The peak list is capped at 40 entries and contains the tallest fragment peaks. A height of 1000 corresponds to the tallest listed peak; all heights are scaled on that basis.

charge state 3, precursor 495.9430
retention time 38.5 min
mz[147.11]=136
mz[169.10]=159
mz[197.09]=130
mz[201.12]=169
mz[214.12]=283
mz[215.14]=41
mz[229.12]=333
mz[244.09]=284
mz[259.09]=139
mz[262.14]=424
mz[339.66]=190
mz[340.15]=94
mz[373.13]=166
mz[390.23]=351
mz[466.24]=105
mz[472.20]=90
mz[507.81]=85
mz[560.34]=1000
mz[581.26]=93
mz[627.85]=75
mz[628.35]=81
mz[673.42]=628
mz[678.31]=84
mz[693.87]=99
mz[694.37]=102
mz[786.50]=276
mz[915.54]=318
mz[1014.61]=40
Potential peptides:
- VNEEVEIIGIKDK (confidence 99%)
Modified residues: none
Formula: C65H112N16O23
Precursor error: -1.0 ppm
Matched intensity: 87%
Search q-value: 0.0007
Precursor neutral mass: 1484.807 Da
Order not shown by the fragments: G9-I10
Explained peaks: 560.34: y5; 673.42: y6; 262.14: y2; 390.23: y3; 229.12: internal EV; 915.54: y8; 244.09: internal NE; 214.12: b2; 786.50: y7; 201.12: internal EV-CO; 373.13: internal NEE; 259.09: internal EE; 147.11: y1; 197.09: b2-NH3; 694.37: y12++ 13C; 693.87: y12++; 472.20: b4; 507.81: y9++; 628.35: y11-H2O++ 13C; 627.85: y11-H2O++; 1014.61: y9

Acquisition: Experimental condition: organism: Homo sapiens; material: dental calculus (archaeological); extract: SP3 protein extraction, trypsin digest. Digestion: trypsin. MS instrument: Q Exactive.